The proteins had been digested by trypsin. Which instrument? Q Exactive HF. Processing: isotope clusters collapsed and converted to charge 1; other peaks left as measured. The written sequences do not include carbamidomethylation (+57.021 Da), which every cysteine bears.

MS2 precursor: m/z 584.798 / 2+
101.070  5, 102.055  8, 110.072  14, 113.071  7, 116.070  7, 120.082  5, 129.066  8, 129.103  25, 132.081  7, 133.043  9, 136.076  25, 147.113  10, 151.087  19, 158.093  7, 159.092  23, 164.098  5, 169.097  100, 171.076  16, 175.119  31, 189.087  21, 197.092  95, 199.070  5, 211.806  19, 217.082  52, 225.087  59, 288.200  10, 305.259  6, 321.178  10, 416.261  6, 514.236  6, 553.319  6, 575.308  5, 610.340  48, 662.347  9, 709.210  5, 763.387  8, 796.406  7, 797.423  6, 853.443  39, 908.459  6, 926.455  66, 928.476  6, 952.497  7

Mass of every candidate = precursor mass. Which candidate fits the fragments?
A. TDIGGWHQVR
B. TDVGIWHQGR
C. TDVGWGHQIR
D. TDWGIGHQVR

C, peptide TDVGWGHQIR.

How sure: 99%
Labelled peaks: immonium Q 101.070, immonium H 110.072, y1-NH3 158.093, immonium W 159.092, y1 175.119, a2 189.087, b2-H2O 199.070, b2 217.082, y2 288.200, y3 416.261, y4 553.319, y5 610.340, y6 796.406, y7 853.443, y8 952.497